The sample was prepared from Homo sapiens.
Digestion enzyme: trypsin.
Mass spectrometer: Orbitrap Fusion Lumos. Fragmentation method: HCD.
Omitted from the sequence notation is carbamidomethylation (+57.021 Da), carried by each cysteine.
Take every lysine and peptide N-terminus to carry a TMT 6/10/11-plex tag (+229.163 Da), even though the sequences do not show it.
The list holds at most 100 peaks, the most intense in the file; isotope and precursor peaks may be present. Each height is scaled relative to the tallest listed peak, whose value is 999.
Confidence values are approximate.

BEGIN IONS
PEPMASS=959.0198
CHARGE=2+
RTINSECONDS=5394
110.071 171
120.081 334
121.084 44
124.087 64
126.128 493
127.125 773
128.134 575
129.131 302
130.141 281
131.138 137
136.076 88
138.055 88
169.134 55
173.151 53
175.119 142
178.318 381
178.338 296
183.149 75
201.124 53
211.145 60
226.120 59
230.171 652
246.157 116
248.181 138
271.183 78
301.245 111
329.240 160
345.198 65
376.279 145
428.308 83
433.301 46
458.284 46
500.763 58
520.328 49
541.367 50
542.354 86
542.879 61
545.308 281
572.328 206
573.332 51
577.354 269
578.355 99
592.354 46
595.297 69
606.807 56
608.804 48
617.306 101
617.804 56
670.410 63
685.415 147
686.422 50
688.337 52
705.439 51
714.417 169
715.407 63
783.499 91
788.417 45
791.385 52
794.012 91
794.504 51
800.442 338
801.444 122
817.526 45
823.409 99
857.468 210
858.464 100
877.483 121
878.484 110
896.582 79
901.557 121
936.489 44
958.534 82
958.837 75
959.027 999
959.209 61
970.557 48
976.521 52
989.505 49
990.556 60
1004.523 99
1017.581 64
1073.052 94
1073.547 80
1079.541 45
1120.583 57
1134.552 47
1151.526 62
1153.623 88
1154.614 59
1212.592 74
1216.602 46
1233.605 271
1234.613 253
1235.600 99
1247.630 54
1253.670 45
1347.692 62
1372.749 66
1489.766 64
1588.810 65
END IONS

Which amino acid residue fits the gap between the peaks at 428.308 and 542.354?
gap=114.046; residue=asparagine (N); residue mass=114.043

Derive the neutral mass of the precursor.
The value is 1916.025 Da, the product of (m/z − 1.00728) and 2.

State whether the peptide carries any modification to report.
No.

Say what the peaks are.
175.12 y1 +R
246.16 y2 +A
545.31 y5 +GLE
791.39 y7 +MD
1134.55 y10 +LTE
1247.63 y11 +L
1588.81 y14 +VNQ
329.24 b1 +V
428.31 b2 +V
542.35 b3 +N
670.41 b4 +Q
783.50 b5 +L
896.58 b6 +L
1372.75 b10
301.25 a1
959.03 prec++
230.17 intact tag
126.13 tag reporter
127.13 tag reporter
128.13 tag reporter
129.13 tag reporter
130.14 tag reporter
131.14 tag reporter

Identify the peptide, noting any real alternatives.
VVNQLLTEMDGLEAR - 99%

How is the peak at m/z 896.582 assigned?
That peak, m/z 896.582, is b6: the first 6 residues (VVNQLL), charge 1+.